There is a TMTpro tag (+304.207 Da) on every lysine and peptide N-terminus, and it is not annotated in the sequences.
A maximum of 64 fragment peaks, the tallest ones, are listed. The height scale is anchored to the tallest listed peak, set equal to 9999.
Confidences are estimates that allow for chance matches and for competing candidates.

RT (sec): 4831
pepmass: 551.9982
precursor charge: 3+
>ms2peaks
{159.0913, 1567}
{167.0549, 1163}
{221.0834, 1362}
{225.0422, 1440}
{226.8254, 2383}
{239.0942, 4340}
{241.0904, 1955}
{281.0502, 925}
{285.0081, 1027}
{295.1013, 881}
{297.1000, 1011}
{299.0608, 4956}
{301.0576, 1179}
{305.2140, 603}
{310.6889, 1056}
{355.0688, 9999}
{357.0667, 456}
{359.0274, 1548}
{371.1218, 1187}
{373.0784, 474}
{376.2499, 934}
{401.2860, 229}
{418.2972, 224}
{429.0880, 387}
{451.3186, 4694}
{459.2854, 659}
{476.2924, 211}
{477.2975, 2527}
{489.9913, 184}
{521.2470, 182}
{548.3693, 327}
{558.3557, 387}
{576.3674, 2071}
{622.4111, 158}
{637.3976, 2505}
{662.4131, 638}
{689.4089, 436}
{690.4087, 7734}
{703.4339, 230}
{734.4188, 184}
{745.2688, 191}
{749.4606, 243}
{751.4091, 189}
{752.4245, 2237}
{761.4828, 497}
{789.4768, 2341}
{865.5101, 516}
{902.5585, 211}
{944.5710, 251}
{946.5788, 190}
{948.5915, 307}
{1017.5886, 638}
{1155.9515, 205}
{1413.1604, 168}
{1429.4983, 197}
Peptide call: ATVNVLN[Deamidated]WK, high, 99%
Calculated mass: 1652.9747 Da | Error: -1.2 ppm | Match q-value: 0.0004 | Precursor neutral mass: 1652.973 Da
Fragment ions: 159.0913 (W immonium), 305.2140 (intact tag), 310.6889 (y2-NH3²⁺), 376.2499 (b1), 451.3186 (y1), 459.2854 (b2-H2O), 477.2975 (b2), 548.3693 (a3), 558.3557 (b3-H2O), 576.3674 (b3), 637.3976 (y2), 662.4131 (a4), 690.4087 (b4), 734.4188 (y3-H2O), 752.4245 (y3), 761.4828 (a5), 789.4768 (b5), 865.5101 (y4), 902.5585 (b6), 1017.5886 (b7)

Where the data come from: Proteolytic enzyme: trypsin. The data come from Orbitrap Fusion Lumos.